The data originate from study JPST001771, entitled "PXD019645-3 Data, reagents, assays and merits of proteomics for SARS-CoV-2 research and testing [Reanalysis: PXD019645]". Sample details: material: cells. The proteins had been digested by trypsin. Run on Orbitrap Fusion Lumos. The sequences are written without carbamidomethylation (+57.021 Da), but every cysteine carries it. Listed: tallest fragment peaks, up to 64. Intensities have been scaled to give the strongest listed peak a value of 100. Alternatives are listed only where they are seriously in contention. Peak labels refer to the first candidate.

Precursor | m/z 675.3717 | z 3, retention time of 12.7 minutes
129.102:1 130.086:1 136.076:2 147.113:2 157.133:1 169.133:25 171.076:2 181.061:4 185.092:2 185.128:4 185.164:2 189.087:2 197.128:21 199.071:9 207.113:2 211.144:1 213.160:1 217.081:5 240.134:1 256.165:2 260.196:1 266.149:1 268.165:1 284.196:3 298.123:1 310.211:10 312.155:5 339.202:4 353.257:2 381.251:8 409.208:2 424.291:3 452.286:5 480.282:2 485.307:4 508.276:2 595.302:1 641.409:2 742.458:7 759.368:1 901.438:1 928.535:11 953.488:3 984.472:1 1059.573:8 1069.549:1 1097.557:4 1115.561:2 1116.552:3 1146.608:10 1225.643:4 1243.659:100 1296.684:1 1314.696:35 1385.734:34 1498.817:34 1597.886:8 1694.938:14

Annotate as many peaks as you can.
{"y1 +K": 147.113, "y2 +I": 260.196, "y4 +PQ": 485.307, "y5 +R": 641.409, "y6 +T": 742.458, "y7 +W": 928.535, "y8 +M": 1059.573, "y9 +S": 1146.608, "y10 +P": 1243.659, "y11 +A": 1314.696, "y12 +A": 1385.734, "y13 +I": 1498.817, "y14 +V": 1597.886, "y15 +P": 1694.938, "b2 +ES": 217.081, "y1-H2O": 129.102, "y1-NH3": 130.086, "y10-H2O": 1225.643, "y11-H2O": 1296.684, "b2-H2O": 199.071, "b3-H2O": 312.155, "b4-H2O": 409.208, "b5-H2O": 508.276, "a2": 189.087, "IA-CO internal": 157.133, "PV-CO internal": 169.133, "PS internal": 185.092, "IA internal": 185.128, "VI-CO internal": 185.164, "PV internal": 197.128, "LP internal": 211.144, "VI internal": 213.160, "AAP internal": 240.134, "IAA internal": 256.165, "VIA internal": 284.196, "LPV internal": 310.211, "PQI internal": 339.202, "PVIA internal": 381.251, "PVIAA internal": 452.286}

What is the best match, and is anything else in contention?
1. ESLPVIAAPSMWTRPQIK: 0.99

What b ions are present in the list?
b2.